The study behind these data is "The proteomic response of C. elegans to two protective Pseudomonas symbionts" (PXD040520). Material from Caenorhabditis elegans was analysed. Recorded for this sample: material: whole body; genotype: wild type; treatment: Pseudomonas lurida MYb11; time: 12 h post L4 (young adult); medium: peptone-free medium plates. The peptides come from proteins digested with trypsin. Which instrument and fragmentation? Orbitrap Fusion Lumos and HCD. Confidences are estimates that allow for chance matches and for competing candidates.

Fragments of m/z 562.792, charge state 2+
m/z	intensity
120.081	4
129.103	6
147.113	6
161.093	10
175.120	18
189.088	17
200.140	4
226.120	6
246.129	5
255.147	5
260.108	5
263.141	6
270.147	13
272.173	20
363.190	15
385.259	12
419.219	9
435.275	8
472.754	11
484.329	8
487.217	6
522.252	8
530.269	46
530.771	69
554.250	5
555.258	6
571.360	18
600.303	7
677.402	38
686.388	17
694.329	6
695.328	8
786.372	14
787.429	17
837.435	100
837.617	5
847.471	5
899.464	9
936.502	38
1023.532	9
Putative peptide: TSVC(+57.02)LEFIR [0.99]
Molecular formula: C49H81N13O15S; Share of listed intensity explained: 44%; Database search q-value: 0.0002; Measured neutral mass: 1123.569 Da; Order not shown by the fragments: L5-E6, F7-I8
Assigned peaks: imm. F = 120.081 | a2+ = 161.093 | y1+ = 175.120 | b2+ = 189.088 | int. VC(+57.02) = 260.108 | b3-H2O+ = 270.147 | y6++ = 419.219 | y3+ = 435.275 | y5+ = 677.402 | y6+ = 837.435 | y7+ = 936.502 | y8+ = 1023.532